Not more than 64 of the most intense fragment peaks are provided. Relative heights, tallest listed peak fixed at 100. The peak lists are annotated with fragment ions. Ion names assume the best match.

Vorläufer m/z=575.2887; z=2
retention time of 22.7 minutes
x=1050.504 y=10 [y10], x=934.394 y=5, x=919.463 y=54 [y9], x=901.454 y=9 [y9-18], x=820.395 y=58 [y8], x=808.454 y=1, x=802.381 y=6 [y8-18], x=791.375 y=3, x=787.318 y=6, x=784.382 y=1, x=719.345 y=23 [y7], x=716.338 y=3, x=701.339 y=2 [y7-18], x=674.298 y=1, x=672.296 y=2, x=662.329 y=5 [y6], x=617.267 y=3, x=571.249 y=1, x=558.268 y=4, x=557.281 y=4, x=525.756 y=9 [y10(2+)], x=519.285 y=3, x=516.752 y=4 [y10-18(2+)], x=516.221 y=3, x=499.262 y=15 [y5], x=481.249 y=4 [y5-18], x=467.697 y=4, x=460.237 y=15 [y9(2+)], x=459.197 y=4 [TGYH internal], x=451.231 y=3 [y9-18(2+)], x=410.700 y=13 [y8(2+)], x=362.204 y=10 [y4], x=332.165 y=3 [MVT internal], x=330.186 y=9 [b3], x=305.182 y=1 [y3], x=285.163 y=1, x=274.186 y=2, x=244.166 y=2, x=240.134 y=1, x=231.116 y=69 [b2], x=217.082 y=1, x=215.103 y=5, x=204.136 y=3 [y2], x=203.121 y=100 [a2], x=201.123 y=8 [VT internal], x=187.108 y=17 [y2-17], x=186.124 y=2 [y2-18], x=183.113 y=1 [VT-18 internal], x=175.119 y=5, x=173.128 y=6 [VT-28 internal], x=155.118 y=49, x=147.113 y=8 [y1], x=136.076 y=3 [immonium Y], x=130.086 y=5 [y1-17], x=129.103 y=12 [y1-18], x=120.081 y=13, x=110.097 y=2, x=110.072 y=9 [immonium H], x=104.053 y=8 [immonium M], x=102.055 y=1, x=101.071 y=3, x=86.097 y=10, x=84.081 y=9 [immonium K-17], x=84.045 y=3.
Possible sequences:
* VMVTGYHGTGK - 99%
Modified residues: none
Molecular formula: C50H80N14O15S
Bonds covered: 10 of 10

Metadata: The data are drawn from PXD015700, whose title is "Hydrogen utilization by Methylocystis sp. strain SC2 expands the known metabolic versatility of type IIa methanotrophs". The biological source of the sample is Methylocystis hydrogenophila. Sample conditions: strain: SC2; material: cells. Proteolysis: trypsin. Data were collected on Q Exactive.